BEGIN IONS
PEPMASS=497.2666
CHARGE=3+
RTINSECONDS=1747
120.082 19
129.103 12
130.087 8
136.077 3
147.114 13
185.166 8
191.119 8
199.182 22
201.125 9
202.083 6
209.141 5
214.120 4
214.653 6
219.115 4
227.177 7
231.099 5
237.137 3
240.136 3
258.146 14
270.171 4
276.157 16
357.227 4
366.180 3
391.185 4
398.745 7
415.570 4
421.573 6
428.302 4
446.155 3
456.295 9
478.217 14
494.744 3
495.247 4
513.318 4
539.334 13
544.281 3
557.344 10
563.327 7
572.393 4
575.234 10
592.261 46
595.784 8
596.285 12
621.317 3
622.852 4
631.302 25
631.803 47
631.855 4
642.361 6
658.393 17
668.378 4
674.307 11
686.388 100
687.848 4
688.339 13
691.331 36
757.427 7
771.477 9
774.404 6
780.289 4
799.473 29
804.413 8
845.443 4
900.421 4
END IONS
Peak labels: 147.11 y1 +K, 276.16 y2 +E, 391.19 y3 +D, 478.22 y4 +S, 592.26 y5 +N, 691.33 y6 +V, 804.41 y7 +I, 357.23 b3 +VRT, 456.30 b4 +V, 557.34 b5 +T, 686.39 b6 +E, 799.47 b7 +I, 129.10 y1-H2O, 130.09 y1-NH3, 258.15 y2-H2O, 231.10 y4-NH3²⁺, 575.23 y5-NH3, 674.31 y6-NH3, 120.08 b2-NH3²⁺, 539.33 b5-H2O, 270.17 b5-H2O²⁺, 668.38 b6-H2O, 428.30 a4, 658.39 a6, 771.48 a7, 201.13 internal TV, 202.08 internal NS, 214.12 internal VN, 446.16 internal NSDE
Peptide: VRTVTEIVNSDEK
Probability: 99%
Mods: none | Molecular formula: C62H108N18O24 | Calculated mass: 1488.7784 Da | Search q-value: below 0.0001 | Observed mass: 1488.778 Da

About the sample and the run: Peptides were generated by digestion with trypsin. Fragmentation: HCD; instrument: Orbitrap Exploris 480.